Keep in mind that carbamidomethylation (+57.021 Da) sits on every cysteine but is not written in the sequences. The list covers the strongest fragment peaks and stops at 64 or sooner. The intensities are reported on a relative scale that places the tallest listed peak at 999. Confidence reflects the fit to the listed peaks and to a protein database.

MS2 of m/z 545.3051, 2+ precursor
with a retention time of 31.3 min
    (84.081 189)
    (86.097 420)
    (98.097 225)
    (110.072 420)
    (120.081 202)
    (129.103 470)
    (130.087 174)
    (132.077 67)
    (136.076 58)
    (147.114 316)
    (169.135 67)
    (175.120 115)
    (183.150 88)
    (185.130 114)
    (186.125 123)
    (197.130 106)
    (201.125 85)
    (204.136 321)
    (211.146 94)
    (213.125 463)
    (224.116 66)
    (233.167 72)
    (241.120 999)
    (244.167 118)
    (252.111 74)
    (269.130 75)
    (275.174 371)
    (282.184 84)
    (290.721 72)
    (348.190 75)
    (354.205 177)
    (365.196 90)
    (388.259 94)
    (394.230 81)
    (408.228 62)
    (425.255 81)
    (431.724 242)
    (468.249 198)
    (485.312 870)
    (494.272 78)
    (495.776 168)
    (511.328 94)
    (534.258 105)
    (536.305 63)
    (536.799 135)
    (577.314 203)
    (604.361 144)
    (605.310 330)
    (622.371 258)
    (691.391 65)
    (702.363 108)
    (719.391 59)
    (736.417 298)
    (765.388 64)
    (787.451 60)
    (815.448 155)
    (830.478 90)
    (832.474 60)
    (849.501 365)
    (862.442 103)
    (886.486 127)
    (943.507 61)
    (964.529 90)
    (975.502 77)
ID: (+26)-VDLNHPLAGK, very likely
PTMs: an acetaldehyde adduct on the N-terminus
Intensity explained: 79%
Bonds covered: 9 of 9
Measured neutral mass: 1088.596 Da
Residues whose order the peaks leave open: none
Marked peaks:
    (84.081 189) imm(K-17)
    (86.097 420) imm(L/I)
    (98.097 225) a1
    (110.072 420) imm(H)
    (120.081 202) ?
    (129.103 470) y1-18
    (130.087 174) y1-17
    (132.077 67) ?
    (136.076 58) ?
    (147.114 316) y1
    (169.135 67) ?
    (175.120 115) ?
    (183.150 88) int PL-28
    (185.130 114) int LA
    (186.125 123) y2-18
    (197.130 106) ?
    (201.125 85) ?
    (204.136 321) y2
    (211.146 94) int PL
    (213.125 463) a2
    (224.116 66) int NH-28
    (233.167 72) ?
    (241.120 999) b2
    (244.167 118) ?
    (252.111 74) int NH
    (269.130 75) ?
    (275.174 371) y3
    (282.184 84) int PLA
    (290.721 72) ?
    (348.190 75) ?
    (354.205 177) b3
    (365.196 90) int LNH
    (388.259 94) y4
    (394.230 81) ?
    (408.228 62) b7^2
    (425.255 81) y8^2
    (431.724 242) ?
    (468.249 198) b4
    (485.312 870) y5
    (494.272 78) ?
    (495.776 168) ?
    (511.328 94) ?
    (534.258 105) ?
    (536.305 63) parent-18^2
    (536.799 135) parent-17^2
    (577.314 203) a5
    (604.361 144) ?
    (605.310 330) b5
    (622.371 258) y6
    (691.391 65) ?
    (702.363 108) b6
    (719.391 59) y7-17
    (736.417 298) y7
    (765.388 64) ?
    (787.451 60) a7
    (815.448 155) b7
    (830.478 90) ?
    (832.474 60) y8-17
    (849.501 365) y8
    (862.442 103) ?
    (886.486 127) b8
    (943.507 61) b9
    (964.529 90) y9
    (975.502 77) ?

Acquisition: Derived from Prevotella intermedia ATCC 25611 = DSM 20706. Recorded for this sample: strain: ATCC 25611; medium: brain-heart infusion and tryptic soy broth with hemin, vitamin K and cysteine; time: 24 h growth. The proteins were cleaved with trypsin. Instrument = Orbitrap Fusion Lumos.